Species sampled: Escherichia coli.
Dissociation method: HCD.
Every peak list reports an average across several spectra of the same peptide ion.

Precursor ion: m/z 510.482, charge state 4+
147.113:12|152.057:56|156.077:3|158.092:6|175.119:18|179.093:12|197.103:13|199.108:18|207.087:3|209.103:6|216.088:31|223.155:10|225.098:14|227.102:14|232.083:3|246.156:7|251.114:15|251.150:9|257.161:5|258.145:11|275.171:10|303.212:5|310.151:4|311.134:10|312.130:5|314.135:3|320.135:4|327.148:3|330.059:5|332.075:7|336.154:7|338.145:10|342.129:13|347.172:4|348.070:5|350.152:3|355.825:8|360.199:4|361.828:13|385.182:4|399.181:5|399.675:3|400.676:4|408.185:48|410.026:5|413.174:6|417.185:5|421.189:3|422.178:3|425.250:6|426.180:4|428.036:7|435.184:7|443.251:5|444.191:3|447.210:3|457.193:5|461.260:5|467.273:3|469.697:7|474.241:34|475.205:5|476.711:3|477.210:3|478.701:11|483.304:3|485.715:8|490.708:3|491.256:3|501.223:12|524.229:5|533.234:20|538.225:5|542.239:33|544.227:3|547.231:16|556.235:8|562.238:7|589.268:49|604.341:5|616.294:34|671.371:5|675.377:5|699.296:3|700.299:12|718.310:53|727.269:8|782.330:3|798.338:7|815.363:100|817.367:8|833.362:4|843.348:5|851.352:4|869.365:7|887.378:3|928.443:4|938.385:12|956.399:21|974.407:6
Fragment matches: 158.092 is y1-NH3+; 175.119 is y1+; 197.103 is int. HS-CO; 199.108 is int. PE-CO; 207.087 is int. HS-H2O; 223.155 is int. HL-CO; 225.098 is int. HS; 227.102 is int. PE; 246.156 is y2+; 251.114 is b2+; 251.150 is int. HL; 310.151 is a3+; 312.130 is int. SHS; 320.135 is b3-H2O+; 338.145 is b3+; 342.129 is int. PED; 350.152 is b6++; 360.199 is y3+; 399.181 is y7-H2O++; 399.675 is y7-NH3++; 400.676 is b7++; 408.185 is y7++; 413.174 is int. SHTS; 435.184 is b8-H2O++; 444.191 is b8++; 447.210 is a4+; 457.193 is b4-H2O+; 474.241 is y4+; 475.205 is b4+; 478.701 is b9-H2O++; 544.227 is b5-H2O+; 547.231 is b10-H2O++; 556.235 is b10++; 562.238 is b5+; 589.268 is y5+; 699.296 is b6+; 700.299 is y6-H2O+; 718.310 is y6+; 782.330 is b7-H2O+; 798.338 is y7-NH3+; 815.363 is y7+; 869.365 is b8-H2O+; 887.378 is b8+; 928.443 is y8+; 956.399 is b9-H2O+; 974.407 is b9+
Rank 1: [Acetyl]-AHSHSHTSSHLPEDNNAR
Estimated confidence: confident
Modifications: acetylation on the N-terminus
Chemical formula: C82H123N31O31
Calculated monoisotopic mass: 2037.9001 Da
Bonds covered: 16 of 17
From protein: Zinc transporter ZitB (zitB, P75757)
Taxon: Escherichia coli